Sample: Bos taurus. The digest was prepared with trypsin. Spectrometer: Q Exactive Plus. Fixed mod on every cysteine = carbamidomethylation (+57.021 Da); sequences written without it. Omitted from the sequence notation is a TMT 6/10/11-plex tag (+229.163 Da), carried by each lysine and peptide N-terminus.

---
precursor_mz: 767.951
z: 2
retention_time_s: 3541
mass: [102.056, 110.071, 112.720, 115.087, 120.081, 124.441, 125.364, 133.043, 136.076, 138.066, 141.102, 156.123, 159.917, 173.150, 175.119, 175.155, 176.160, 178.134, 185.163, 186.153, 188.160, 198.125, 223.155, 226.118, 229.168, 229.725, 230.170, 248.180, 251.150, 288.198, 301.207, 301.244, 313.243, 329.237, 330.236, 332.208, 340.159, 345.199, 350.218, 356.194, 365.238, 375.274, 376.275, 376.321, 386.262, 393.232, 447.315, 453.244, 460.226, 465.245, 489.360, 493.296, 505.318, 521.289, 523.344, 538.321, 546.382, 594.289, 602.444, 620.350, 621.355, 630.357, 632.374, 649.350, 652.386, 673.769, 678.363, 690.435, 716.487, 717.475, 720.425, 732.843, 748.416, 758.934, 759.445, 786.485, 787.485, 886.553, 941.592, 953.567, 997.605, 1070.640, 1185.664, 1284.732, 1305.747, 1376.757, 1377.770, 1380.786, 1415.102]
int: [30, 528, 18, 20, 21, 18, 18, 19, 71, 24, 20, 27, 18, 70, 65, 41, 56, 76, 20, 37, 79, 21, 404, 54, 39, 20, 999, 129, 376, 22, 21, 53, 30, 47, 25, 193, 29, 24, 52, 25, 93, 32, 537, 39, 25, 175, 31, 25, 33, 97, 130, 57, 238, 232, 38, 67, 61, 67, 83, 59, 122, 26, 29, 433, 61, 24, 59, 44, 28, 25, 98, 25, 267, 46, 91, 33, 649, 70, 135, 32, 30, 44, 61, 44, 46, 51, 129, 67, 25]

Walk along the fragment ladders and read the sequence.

Precursor at m/z 767.951 and 2+, hence neutral mass 1533.887 Da.

y series from the C-terminal end, starting value H2O + H+ (19.018):
y1 376.275: +357.257 = K(+229.16)
y2 489.360: +113.085 = L/I
y3 546.382: +57.022 = G
y5 690.435: +144.053 = maybe G + S; order not shown
y6 787.485: +97.050 = P
y7 886.553: +99.068 = V
From the end of the y ladder to the whole peptide (MH+): 648.34 = a gap, not read here

b ladder, starting at 1.007 for a proton, read from the N-terminus:
b1 393.232: +392.225 = Y with the terminal +229.16
b2 521.289: +128.057 = Q
b3 649.350: +128.061 = Q
b4 748.416: +99.066 = V

Sequence with mass gaps: YQQVP[144.053]GLK. L is written for L/I.

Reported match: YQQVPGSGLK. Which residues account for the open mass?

The gap of 144.053 is GS, calculated 144.053.
Its calculated mass is 1533.892 Da, and the precursor gives 1533.887.

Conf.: 0.99
Peak labels: 376.275 y1, 489.360 y2, 546.382 y3, 690.435 y5, 787.485 y6, 886.553 y7, 393.232 b1, 521.289 b2, 649.350 b3, 748.416 b4, 365.238 a1, 493.296 a2, 621.355 a3, 720.425 a4, 759.445 precursor-17(2+), 356.194 internal-QQV, 453.244 internal-QQVP, 136.076 imm(Y), 230.170 tag ion